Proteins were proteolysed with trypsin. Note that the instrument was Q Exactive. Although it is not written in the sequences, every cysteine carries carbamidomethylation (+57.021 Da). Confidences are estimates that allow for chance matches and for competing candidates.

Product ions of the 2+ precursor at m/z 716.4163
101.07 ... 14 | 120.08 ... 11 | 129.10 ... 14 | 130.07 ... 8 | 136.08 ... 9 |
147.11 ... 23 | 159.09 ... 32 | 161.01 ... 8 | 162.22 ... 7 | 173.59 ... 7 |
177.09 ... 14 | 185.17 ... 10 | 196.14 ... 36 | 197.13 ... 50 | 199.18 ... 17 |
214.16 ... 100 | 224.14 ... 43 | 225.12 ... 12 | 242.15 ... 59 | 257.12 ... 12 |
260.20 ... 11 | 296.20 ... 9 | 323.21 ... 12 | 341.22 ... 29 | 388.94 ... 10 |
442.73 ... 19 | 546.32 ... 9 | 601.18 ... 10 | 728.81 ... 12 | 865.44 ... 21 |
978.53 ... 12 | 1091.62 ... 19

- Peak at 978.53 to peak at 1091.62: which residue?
  The step is 113.09; leucine or isoleucine (L/I) has residue mass 113.08 and matches it.

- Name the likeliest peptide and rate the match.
  QLVLIQDNFTLK (99%)

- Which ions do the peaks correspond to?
  101.07 a(1) | 120.08 imm(F) | 129.10 y(1)-H2O | 147.11 y(1) | 214.16 a(2) | 224.14 b(2)-H2O | 225.12 b(2)-NH3 | 242.15 b(2) | 260.20 y(2) | 323.21 b(3)-H2O | 341.22 b(3) | 865.44 y(7) | 978.53 y(8) | 1091.62 y(9)

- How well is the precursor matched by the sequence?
  theoretical_mz=716.4139; error=+3.3 ppm.

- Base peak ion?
  That peak, m/z 214.16, is a(2): the first 2 residues (QL), charge 1+, minus CO.